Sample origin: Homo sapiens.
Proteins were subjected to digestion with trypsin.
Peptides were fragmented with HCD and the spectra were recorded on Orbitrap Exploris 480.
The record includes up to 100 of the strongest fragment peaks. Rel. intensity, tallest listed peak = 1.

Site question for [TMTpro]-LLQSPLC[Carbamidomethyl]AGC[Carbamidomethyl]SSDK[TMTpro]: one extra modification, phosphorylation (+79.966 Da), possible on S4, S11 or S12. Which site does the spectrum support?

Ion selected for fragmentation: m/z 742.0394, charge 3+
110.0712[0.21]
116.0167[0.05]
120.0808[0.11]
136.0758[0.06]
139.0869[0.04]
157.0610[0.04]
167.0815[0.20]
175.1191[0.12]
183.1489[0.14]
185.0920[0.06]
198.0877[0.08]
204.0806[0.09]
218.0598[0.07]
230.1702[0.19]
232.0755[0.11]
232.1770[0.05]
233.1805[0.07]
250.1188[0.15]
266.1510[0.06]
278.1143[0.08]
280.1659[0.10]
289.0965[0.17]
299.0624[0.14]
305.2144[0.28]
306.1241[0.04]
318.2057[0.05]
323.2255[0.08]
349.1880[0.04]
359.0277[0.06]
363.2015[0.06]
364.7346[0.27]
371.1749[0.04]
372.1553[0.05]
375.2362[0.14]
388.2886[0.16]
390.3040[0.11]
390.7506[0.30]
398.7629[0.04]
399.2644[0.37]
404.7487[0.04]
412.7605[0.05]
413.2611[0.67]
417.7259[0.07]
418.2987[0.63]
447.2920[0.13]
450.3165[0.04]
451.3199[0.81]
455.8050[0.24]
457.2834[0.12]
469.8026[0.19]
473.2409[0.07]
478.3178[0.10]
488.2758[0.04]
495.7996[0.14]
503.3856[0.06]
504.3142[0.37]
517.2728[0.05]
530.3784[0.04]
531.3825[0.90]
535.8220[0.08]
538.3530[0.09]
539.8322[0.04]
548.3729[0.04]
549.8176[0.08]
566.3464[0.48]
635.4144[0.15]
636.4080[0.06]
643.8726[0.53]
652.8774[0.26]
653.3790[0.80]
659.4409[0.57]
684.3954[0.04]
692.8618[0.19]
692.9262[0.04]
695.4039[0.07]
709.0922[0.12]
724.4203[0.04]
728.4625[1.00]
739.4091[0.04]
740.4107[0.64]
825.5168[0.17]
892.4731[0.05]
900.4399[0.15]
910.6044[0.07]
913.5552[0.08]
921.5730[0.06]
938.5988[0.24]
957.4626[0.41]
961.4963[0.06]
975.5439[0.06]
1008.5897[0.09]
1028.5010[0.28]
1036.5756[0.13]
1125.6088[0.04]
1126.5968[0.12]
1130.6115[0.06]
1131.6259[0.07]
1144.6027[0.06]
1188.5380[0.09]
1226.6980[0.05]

On the basis of y4 at 740.4107, y6 at 957.4626 and y7 at 1028.5010, the site that fits is S4, not S11. It is S4, and not S12, that fits y3 at 653.3790, y4 at 740.4107 and y6 at 957.4626. Assigned site S4: [TMTpro]-LLQS[Phospho]PLC[Carbamidomethyl]AGC[Carbamidomethyl]SSDK[TMTpro].

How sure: 99%
Fragment assignments: 204.0806 is int C[Carbamidomethyl]A-CO | 218.0598 is int GC[Carbamidomethyl] | 232.0755 is int C[Carbamidomethyl]A | 289.0965 is int C[Carbamidomethyl]AG | 305.2144 is whole tag | 371.1749 is int PLC[Carbamidomethyl] | 390.3040 is a1 | 418.2987 is b1 | 451.3199 is y1 | 503.3856 is a2 | 531.3825 is b2 | 566.3464 is y2 | 653.3790 is y3 | 659.4409 is b3 | 728.4625 is b4-H3PO4 | 740.4107 is y4 | 825.5168 is b5-H3PO4 | 900.4399 is y5 | 938.5988 is b6-H3PO4 | 957.4626 is y6 | 1028.5010 is y7 | 1036.5756 is b6 | 1188.5380 is y8 | 1226.6980 is b9-H3PO4